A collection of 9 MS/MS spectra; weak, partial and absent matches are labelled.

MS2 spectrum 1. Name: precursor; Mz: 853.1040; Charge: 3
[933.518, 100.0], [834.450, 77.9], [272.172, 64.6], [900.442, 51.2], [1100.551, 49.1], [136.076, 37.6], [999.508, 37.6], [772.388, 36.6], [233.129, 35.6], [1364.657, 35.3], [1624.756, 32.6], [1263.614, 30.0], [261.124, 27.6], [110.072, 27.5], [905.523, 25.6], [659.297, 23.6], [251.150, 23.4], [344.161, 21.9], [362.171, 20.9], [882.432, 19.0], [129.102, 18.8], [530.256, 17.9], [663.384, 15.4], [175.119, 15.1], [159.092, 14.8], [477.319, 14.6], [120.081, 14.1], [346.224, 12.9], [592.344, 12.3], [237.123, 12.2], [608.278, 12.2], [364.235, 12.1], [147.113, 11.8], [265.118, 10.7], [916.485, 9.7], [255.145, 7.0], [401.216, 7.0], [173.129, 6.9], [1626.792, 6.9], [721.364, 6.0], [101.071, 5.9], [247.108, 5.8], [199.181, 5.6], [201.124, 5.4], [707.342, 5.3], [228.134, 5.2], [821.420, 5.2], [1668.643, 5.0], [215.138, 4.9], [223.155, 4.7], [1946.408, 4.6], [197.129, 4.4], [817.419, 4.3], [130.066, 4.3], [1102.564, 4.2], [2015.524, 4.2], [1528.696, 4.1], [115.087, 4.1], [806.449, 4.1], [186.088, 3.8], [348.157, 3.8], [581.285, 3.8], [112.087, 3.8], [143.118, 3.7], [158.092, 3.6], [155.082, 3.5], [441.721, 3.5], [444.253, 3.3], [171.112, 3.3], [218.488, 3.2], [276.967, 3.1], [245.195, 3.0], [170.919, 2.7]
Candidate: HLLIDANGVPYTYTVQLEEEPR (99%)
Theoretical neutral mass: 2556.2860 Da | Intensity explained: 83% | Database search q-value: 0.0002 | Taxon: Homo sapiens
Fragment ions:
101.071 Q immonium
110.072 H immonium
112.087 R-17 immonium
136.076 Y immonium
158.092 y1-17
173.129 TV-28 internal
175.119 y1
186.088 AN internal
197.129 VP internal
201.124 TV internal
223.155 a2
228.134 VQ internal
233.129 PY-28 internal
237.123 YT-28 internal
247.108 YT-18 internal
251.150 b2
255.145 y2-17
261.124 PY internal
265.118 YT internal
272.172 y2
344.161 PYT-18 internal
346.224 b3-18
362.171 PYT internal
364.235 b3
401.216 y3
441.721 y7-18^2+
477.319 b4
530.256 y4
592.344 b5
659.297 y5
663.384 b6
772.388 y6
806.449 a8
817.419 b8-17
834.450 b8
882.432 y7-18
900.442 y7
905.523 a9
916.485 b9-17
933.518 b9
999.508 y8
1100.551 y9
1263.614 y10
1364.657 y11

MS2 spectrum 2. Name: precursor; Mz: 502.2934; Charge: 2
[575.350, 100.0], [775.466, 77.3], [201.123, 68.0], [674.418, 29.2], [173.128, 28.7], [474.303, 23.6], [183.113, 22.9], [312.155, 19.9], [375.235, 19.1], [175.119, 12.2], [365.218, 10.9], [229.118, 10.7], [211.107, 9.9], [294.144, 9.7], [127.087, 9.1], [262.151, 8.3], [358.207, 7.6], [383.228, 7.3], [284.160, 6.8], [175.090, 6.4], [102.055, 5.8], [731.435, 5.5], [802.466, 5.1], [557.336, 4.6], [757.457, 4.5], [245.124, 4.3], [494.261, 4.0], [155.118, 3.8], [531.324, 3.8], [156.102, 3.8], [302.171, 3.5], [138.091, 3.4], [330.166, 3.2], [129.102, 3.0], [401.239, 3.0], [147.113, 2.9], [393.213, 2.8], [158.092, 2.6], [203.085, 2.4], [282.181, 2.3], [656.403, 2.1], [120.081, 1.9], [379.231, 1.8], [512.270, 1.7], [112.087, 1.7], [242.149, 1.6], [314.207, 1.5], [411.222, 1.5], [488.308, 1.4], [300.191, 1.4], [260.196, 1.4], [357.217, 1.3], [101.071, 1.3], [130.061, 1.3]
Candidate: EVTVTVLSR (99%)
Theoretical neutral mass: 1002.5710 Da | Intensity explained: 74% | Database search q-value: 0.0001 | Taxon: Homo sapiens
Fragment ions:
102.055 a1
112.087 R-17 immonium
158.092 y1-17
175.119 y1
201.123 a2
211.107 b2-18
229.118 b2
245.124 y2-17
262.151 y2
282.181 VTV-18 internal
300.191 VTV internal
302.171 a3
312.155 b3-18
314.207 TVL internal
330.166 b3
358.207 y3-17
375.235 y3
379.231 y7-18^2+
401.239 VTVT internal
411.222 b4-18
474.303 y4
512.270 b5-18
557.336 y5-18
575.350 y5
656.403 y6-18
674.418 y6
757.457 y7-18
775.466 y7

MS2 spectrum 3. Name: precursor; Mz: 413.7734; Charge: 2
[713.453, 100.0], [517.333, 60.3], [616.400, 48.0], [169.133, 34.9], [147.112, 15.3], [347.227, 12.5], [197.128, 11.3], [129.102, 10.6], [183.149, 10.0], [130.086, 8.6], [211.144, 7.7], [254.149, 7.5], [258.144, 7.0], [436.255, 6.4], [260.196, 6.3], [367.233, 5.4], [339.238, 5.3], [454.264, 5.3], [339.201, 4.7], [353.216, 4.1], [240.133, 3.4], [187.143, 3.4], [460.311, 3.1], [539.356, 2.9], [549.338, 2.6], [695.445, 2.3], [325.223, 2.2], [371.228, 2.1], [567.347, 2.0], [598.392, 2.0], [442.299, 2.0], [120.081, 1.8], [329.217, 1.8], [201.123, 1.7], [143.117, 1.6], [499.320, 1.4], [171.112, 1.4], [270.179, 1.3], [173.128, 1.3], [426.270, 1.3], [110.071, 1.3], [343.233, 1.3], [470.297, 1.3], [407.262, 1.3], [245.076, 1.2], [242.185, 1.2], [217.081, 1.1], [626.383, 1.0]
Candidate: LPVGLSLK (99%)
Theoretical neutral mass: 825.5324 Da | Intensity explained: 92% | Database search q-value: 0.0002 | Taxon: Homo sapiens
Fragment ions:
129.102 y1-18
130.086 y1-17
143.117 GL-28 internal
147.112 y1
169.133 PV-28 internal
171.112 GL internal
173.128 LS-28 internal
183.149 a2
197.128 PV internal
201.123 LS internal
211.144 b2
240.133 GLS-18 internal
242.185 y2-18
254.149 PVG internal
258.144 GLS internal
260.196 y2
270.179 VGL internal
329.217 y3-18
339.238 a4
347.227 y3
367.233 b4
371.228 GLSL internal
442.299 y4-18
454.264 PVGLS internal
460.311 y4
499.320 y5-18
517.333 y5
539.356 a6
549.338 b6-18
567.347 b6
598.392 y6-18
616.400 y6
695.445 y7-18
713.453 y7

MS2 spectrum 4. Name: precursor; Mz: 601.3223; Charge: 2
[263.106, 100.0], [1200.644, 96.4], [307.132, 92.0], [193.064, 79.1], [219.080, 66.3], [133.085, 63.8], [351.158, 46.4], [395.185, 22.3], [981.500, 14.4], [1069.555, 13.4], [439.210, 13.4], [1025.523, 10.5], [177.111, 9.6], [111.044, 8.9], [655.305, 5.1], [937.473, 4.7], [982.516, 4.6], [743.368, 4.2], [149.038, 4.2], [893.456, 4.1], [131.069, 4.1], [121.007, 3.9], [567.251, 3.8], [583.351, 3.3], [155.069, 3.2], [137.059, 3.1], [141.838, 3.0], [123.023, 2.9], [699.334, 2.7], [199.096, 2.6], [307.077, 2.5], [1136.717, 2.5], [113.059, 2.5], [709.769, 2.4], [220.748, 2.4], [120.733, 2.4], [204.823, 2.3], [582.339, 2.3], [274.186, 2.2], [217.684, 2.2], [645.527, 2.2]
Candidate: FDGFVLYGKR (60%)
Fragment ions:
263.106 b2

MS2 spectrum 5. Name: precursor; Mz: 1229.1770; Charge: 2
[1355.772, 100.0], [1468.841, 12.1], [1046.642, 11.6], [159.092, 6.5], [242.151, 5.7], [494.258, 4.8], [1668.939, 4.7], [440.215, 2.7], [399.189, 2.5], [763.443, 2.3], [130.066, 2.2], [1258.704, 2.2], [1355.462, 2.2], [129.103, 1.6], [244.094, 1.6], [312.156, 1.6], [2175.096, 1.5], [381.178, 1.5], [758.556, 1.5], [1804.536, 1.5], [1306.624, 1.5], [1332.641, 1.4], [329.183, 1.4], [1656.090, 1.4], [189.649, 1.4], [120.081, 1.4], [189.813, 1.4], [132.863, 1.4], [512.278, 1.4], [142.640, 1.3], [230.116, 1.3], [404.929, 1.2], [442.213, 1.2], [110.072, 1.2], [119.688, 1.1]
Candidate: ESLQMSLSLLPPDALVGLITFGR (90%)
Theoretical neutral mass: 2456.3349 Da | Intensity explained: 78% | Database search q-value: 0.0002 | Taxon: Homo sapiens
Fragment ions:
120.081 F immonium
242.151 LQ internal
312.156 b3-18
440.215 b4-18
494.258 PPDAL internal
763.443 y7
1046.642 y10
1258.704 y12
1355.772 y13
1468.841 y14
1668.939 y16

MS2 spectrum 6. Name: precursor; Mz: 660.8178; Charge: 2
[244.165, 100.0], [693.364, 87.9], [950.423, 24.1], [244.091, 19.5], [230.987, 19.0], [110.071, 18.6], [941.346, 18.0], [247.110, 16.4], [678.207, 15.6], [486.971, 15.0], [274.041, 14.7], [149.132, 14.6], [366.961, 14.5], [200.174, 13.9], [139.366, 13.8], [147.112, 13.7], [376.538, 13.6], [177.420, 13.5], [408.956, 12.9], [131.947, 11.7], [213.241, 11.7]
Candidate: GADQQQPPQHSK (90%)
Theoretical neutral mass: 1319.6218 Da | Intensity explained: 34% | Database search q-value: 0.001 | Taxon: Homo sapiens
Fragment ions:
110.071 H immonium
147.112 y1
244.091 b3
693.364 y6
950.423 b9

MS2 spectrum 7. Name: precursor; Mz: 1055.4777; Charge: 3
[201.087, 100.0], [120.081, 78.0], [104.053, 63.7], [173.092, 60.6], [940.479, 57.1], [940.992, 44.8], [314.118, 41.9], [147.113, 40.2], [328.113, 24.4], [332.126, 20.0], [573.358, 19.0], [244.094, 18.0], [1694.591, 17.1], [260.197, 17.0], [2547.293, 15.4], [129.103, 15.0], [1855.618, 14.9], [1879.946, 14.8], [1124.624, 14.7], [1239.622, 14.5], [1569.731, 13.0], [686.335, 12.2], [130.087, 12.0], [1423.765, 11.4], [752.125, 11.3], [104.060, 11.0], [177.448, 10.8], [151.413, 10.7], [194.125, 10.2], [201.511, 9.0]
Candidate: EAMFDDDADQFPDDLSLDHSDLVAELLK (90%)
Theoretical neutral mass: 3163.4180 Da | Intensity explained: 74% | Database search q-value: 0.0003 | Taxon: Homo sapiens
Fragment ions:
104.053 M immonium
120.081 F immonium
129.103 y1-18
130.087 y1-17
147.113 y1
173.092 a2
201.087 b2
244.094 DQ internal
260.197 y2
314.118 b3-18
328.113 PDD internal
332.126 b3
573.358 y5
940.479 y17^2+
1124.624 y10
1879.946 y17

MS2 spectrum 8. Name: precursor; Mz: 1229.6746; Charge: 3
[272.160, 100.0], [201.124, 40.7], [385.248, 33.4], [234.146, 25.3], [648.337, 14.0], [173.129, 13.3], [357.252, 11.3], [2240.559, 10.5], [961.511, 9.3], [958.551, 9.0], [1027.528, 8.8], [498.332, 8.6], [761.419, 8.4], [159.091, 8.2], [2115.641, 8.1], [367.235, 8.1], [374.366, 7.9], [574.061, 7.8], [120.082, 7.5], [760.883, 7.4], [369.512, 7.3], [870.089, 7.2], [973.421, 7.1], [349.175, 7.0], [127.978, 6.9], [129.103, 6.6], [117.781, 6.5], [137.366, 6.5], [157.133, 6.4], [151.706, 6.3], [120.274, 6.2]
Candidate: SLALIFNSLQGQLHPTPDLKPLLSNEVIWLDSK (90%)
Theoretical neutral mass: 3686.0083 Da | Intensity explained: 69% | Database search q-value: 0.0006 | Taxon: Homo sapiens
Fragment ions:
120.082 F immonium
129.103 y1-18
159.091 W immonium
173.129 a2
201.124 b2
234.146 y2
272.160 b3
349.175 y3
357.252 a4
367.235 b4-18
385.248 b4
498.332 b5
648.337 y5
761.419 y6

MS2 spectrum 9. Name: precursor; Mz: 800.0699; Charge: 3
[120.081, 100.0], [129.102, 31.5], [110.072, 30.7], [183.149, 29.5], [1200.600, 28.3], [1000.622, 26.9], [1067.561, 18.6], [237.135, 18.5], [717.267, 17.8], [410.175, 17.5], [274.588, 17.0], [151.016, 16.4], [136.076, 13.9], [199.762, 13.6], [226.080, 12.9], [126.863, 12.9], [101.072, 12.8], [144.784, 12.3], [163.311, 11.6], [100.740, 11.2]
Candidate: VHIPDLSSFAMPLLDGDLEGSGK (60%)
Fragment ions:
110.072 H immonium
120.081 F immonium
129.102 y1-18
237.135 b2
1067.561 b10
1200.600 y12

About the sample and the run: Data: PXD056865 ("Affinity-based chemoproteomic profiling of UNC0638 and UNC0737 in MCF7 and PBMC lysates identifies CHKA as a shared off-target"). Sample origin: Homo sapiens. Affinity-based chemoproteomics was used to find protein targets of the G9a/GLP inhibitor UNC0638 and its inactive control UNC0737. A biotinylated UNC0638 analogue on streptavidin beads enriched binders from MCF7 or PBMC lysates pre-incubated with DMSO, UNC0638 or UNC0737 as competitors. Digestion of the proteins employed trypsin. MS instrument: Q Exactive. Where isotope peaks gave a fragment's charge, it was converted to its singly charged m/z.